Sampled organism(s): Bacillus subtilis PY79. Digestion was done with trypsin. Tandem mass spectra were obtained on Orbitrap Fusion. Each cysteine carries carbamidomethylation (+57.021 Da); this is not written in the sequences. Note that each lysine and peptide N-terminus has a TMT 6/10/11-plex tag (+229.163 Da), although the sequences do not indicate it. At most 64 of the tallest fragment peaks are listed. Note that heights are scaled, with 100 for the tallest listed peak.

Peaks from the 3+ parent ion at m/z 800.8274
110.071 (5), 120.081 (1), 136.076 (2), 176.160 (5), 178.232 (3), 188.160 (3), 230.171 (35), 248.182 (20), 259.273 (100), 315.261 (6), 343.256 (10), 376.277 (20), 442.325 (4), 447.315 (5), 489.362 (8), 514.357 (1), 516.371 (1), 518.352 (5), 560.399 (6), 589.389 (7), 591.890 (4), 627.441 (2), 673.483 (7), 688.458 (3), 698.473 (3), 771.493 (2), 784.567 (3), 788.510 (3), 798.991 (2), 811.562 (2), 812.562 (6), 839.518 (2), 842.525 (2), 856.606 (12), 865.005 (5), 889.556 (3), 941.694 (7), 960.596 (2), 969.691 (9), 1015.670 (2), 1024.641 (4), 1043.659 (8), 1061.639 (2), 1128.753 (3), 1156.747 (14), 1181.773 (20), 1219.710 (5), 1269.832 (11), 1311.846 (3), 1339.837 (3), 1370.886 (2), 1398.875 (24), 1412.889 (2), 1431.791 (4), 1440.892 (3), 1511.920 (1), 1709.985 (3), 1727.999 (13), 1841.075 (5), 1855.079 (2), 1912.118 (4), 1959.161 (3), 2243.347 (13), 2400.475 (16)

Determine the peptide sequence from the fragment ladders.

Precursor at m/z 800.8274 and 3+, hence neutral mass 2399.460 Da.

We read the y series from the C-terminus, starting from water plus a proton (19.018):
y1 376.277: +357.259 = K(+229.16)
y2 489.362: +113.085 = L/I
y3 560.399: +71.037 = A
y4 673.483: +113.084 = L/I
y5 788.510: +115.027 = D
y6 889.556: +101.046 = T
y7 960.596: +71.040 = A
y8 1061.639: +101.043 = T
y10 1219.710: +158.071 = a gap, perhaps A + S, or G + T
y12 1431.791: +212.081 = a gap, perhaps D + P
y? 1959.161: +527.370 = a gap of unknown composition
From the final y ion to the whole peptide (MH+): 441.31 = a gap, perhaps L/I + V, after taking off the terminal +229.16

b series, read from the N-terminus, beginning at a proton (1.007):
b1 343.256: +342.249 = L/I with the terminal +229.16
b2 442.325: +99.069 = V
b4 856.606: +414.281 = a gap, perhaps G + K(+229.16)
b5 969.691: +113.085 = L/I
b7 1181.773: +212.082 = a gap, perhaps D + P
b9 1339.837: +158.064 = a gap, perhaps A + S, or G + T
b10 1440.892: +101.055 = T
b11 1511.920: +71.028 = A
b13 1727.999: +216.079 = a gap, perhaps D + T, or E + S
b14 1841.075: +113.076 = L/I
b15 1912.118: +71.043 = A
Mass difference, last b ion to MH+ minus H2O: 470.34 = a gap, perhaps K(+229.16) + L/I

Sequence with mass gaps: LV[414.281]L[212.082][158.064]TATDLALK. L stands for leucine or isoleucine, which have the same mass.

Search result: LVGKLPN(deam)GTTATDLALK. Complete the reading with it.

414.281: GK(tmt), 414.279 by calculation
212.082: PN(deam), 212.080 by calculation
158.064: GT, 158.069 by calculation
The peptide's calculated mass is 2399.461 Da.

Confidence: very high, 98%
Peak assignments:
230.171 cleaved tag
315.261 a1
343.256 b1
376.277 y1
442.325 b2
489.362 y2
514.357 internal-VGK
560.399 y3
627.441 internal-VGKL
673.483 y4
788.510 y5
856.606 b4
889.556 y6
941.694 a5
960.596 y7
969.691 b5
1061.639 y8
1181.773 b7
1219.710 y10
1311.846 a9
1339.837 b9
1412.889 a10
1431.791 y12
1440.892 b10
1511.920 b11
1709.985 b13-H2O
1727.999 b13
1841.075 b14
1912.118 b15
1959.161 y15
2400.475 prec